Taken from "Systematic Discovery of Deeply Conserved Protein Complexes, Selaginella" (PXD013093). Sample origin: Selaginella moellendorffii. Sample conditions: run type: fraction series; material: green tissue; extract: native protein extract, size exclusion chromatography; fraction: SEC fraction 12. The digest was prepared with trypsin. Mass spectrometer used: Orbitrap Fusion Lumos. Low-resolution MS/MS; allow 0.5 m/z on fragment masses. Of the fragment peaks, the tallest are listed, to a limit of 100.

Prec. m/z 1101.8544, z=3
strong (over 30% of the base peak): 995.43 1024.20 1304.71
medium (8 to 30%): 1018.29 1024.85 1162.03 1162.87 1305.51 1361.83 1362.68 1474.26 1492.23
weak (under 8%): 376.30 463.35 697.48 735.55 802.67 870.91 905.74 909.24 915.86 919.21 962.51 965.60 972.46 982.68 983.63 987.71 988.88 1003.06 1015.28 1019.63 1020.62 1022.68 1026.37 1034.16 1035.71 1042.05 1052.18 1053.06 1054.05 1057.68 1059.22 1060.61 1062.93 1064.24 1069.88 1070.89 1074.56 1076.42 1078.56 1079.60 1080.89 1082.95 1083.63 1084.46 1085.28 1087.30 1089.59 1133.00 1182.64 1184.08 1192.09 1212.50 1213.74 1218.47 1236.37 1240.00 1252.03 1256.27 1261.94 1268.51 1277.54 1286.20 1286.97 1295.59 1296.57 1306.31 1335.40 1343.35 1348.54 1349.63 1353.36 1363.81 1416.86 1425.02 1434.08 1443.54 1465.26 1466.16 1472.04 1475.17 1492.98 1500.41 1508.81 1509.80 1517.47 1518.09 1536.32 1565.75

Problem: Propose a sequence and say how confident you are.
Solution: SFSPYDPSTPTSTVQFDHSGSYLALAGSDIR - 0.98

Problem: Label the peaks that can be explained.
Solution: y29+++ = 1024.20; y10 = 1078.56; y22++ = 1162.03; y26++ = 1361.83

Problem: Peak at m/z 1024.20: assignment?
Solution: The m/z 1024.20 peak is y29+++, meaning the last 29 residues (SPYDPSTPTSTVQFDHSGSYLALAGSDIR), charge 3+.

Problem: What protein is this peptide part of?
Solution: Pre-mRNA-processing factor 19 (PUB59-2, D8R7B2), residues 431 to 461; number of other genes with the same peptide: 1.

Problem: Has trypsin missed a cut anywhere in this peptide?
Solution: Zero.